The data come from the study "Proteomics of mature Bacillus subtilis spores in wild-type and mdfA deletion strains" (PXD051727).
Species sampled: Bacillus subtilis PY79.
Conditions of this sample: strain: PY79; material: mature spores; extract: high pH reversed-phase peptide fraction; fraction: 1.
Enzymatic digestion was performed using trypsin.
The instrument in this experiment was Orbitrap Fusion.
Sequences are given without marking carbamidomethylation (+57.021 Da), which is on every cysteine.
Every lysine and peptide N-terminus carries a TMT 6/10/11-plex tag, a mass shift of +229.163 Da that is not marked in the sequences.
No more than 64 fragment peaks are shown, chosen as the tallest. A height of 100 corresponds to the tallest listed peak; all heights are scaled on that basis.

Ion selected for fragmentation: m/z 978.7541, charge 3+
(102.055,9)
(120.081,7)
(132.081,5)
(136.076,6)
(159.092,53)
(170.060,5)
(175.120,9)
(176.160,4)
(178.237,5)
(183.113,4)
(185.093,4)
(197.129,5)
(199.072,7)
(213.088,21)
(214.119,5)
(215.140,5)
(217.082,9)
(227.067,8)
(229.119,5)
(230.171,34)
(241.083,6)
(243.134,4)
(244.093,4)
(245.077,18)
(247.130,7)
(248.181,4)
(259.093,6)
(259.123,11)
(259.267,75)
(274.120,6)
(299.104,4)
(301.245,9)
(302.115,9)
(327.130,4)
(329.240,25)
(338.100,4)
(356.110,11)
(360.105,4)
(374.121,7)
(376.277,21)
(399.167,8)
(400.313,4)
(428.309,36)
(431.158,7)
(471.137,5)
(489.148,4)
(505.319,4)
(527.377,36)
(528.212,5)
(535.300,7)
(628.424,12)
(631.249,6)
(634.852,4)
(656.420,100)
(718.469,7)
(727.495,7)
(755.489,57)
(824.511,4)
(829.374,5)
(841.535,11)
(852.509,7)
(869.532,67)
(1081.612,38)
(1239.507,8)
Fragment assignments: y2 (247.13); b1 (329.24); b2 (428.31); b3 (527.38); b4 (656.42); b5 (755.49); b6 (869.53); b8 (1081.61); y2-H2O (229.12); b6-NH3 (852.51); a1 (301.25); a2 (400.31); a4 (628.42); a5 (727.50); a6 (841.54); PD-CO internal (185.09); PD internal (213.09); VN internal (214.12); EL-CO internal (215.14); ED-CO internal (217.08); ED-H2O internal (227.07); EE-H2O internal (241.08); EL internal (243.13); ED internal (245.08); EE internal (259.09); DW-CO internal (274.12); DW internal (302.12); NPD internal (327.13); EED-H2O internal (356.11); EDD internal (360.11); EED internal (374.12); PDW internal (399.17); DWE internal (431.16); EEDD internal (489.15); PDWE internal (528.21); immonium E (102.06); immonium W (159.09); whole tag (230.17)
Interpretation: VVVEVNPDWEEDDEEDWEDELD (90%)
Theoretical neutral mass: 2933.2453 Da
Cleavages seen: 8 of 21
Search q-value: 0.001
From protein: Spore coat protein E (cotE, P14016)
Position in protein: 143-164
Observed mass: 2933.240 Da
Residues the ladder does not order: P7-D8, W9-E20, L21-D22